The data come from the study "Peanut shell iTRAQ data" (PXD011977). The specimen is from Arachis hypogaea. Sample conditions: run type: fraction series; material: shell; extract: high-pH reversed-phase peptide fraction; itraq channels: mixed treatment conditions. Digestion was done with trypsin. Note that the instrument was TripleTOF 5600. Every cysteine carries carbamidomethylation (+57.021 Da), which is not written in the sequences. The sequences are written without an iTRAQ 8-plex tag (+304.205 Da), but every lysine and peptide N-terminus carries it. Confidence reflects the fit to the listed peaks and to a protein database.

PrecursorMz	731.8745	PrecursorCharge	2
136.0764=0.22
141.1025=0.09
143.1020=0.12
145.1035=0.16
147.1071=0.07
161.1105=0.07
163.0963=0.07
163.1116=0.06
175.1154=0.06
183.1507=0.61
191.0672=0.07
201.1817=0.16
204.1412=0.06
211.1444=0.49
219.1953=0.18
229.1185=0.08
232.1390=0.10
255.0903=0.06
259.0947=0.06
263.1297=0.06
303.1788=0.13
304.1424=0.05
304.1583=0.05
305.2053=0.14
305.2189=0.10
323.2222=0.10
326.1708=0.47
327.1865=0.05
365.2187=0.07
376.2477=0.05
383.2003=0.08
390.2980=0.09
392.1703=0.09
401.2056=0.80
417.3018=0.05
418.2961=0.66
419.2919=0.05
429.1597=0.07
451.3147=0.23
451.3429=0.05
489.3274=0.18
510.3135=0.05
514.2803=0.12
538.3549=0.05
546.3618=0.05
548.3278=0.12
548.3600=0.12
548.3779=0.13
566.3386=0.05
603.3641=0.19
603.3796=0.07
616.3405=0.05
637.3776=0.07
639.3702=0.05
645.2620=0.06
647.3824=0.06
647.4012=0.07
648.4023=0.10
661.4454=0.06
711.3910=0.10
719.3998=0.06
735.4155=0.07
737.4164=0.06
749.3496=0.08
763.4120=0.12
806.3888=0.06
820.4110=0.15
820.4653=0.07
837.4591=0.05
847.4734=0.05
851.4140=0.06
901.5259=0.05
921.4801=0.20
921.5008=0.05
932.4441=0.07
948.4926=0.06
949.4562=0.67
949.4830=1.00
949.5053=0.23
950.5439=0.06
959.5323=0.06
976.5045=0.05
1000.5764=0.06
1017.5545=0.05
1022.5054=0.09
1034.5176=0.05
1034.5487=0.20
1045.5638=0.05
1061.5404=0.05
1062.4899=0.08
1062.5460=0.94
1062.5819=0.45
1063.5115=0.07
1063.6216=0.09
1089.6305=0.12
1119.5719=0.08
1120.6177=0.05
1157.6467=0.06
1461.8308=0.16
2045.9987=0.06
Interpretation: IANCGELPLDG - 0.99
Mods: only the fixed ones | Chemical formula: C55[13C]7H103N16[15N]O21S | Monoisotopic mass: 1461.7440 Da | Share of listed intensity explained: 35% | Backbone bonds with an ion: 7 of 10 | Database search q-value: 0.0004 | Measured neutral mass: 1461.734 Da | Residues whose order the peaks leave open: G5-E6, P8-L9, D10-G11
Matched peaks: 191.07 y2 | 326.17 int PLD | 390.30 a1 | 401.21 y4 | 418.30 b1 | 489.33 b2 | 514.28 y5 | 603.38 b3 | 735.42 a4 | 763.41 b4 | 921.48 a6 | 932.44 b6-NH3 | 949.48 b6 | 1062.55 b7